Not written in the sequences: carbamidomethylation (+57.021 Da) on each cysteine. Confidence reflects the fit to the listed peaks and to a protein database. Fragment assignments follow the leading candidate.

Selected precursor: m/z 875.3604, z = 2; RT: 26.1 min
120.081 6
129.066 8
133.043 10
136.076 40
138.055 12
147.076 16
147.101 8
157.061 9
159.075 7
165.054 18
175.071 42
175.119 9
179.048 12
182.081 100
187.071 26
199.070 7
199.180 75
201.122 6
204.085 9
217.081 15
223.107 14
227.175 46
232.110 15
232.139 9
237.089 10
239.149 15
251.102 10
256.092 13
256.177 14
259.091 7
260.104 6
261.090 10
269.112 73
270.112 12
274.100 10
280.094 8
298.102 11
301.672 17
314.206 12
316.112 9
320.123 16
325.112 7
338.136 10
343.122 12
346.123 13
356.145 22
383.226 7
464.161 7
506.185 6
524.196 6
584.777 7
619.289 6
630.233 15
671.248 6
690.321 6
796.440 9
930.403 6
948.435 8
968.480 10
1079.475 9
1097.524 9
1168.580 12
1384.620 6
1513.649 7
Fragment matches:
- 136.076: Y immonium
- 147.076: internal SS-CO
- 157.061: internal SS-H2O
- 159.075: internal EG-CO
- 175.071: internal SS
- 182.081: y1
- 187.071: internal EG
- 199.070: internal ES-H2O
- 199.180: a2
- 201.122: internal IS
- 217.081: internal ES
- 227.175: b2
- 251.102: y2-H2O
- 261.090: internal ME
- 269.112: y2
- 298.102: internal EGE-H2O
- 314.206: b3
- 316.112: internal EGE
- 338.136: y3-H2O
- 356.145: y3
- 383.226: b4-H2O
- 524.196: y5-H2O
- 671.248: y6
- 690.321: b7
- 930.403: b10-H2O
- 948.435: b10
- 1079.475: b11
Possible peptides:
- IISSSSDGSNMEGESSY | 99%
Mods: none
Formula: C69H108N18O33S
Explained intensity: 61%
Neutral mass: 1748.706 Da
Peptide ends: one end was not made by the enzyme

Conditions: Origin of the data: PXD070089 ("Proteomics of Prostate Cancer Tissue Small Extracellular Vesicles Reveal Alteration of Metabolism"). The sample material stems from Mus musculus. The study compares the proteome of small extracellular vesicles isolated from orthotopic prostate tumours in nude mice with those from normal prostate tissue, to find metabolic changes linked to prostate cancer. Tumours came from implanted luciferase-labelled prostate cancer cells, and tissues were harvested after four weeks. Conditions of this sample: material: prostate tissue small extracellular vesicles; extract: ultracentrifugation with iodixanol density cushion. Protein digestion was performed with trypsin. The measurements used Q Exactive HF as the mass spectrometer and HCD for fragmentation.